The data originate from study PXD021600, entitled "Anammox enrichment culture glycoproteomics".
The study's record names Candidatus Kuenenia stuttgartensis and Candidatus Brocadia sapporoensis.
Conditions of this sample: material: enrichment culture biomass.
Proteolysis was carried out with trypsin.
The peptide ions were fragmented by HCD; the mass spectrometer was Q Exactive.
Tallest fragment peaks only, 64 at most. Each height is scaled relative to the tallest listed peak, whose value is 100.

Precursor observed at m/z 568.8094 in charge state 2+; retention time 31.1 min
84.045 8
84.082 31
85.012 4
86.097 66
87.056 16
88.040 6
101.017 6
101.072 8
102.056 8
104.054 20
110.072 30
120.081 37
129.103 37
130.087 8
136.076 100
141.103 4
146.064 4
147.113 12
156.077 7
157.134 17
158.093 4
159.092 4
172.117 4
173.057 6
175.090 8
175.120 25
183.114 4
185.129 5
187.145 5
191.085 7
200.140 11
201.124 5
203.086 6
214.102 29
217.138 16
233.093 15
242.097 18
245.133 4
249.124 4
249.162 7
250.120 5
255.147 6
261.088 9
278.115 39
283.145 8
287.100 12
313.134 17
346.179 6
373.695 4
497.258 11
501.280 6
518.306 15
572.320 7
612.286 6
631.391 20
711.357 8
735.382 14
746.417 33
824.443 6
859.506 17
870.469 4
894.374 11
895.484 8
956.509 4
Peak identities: y1 175.120, y4 518.306, y5 631.391, y6 746.417, y7 859.506, b2 278.115, y1-NH3 158.093, y4-NH3 501.280, b2-NH3 261.088, a2 250.120, Imm-Q-NH3 84.045, Imm-K-NH3 84.082, Imm-L/I 86.097, Imm-N 87.056, Imm-D 88.040, Imm-Q 101.072, Imm-Y 136.076
Interpretation: YNIDLSQKR
Reliability: firm
Close rivals: n/a
Mass error: +5.0 ppm
Matched intensity: 46%
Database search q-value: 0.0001
Protein: Exported protein (MotB_1, Q1Q250)
Precursor neutral mass: 1135.604 Da
Order taken from the database: Y1-N2, S6-K8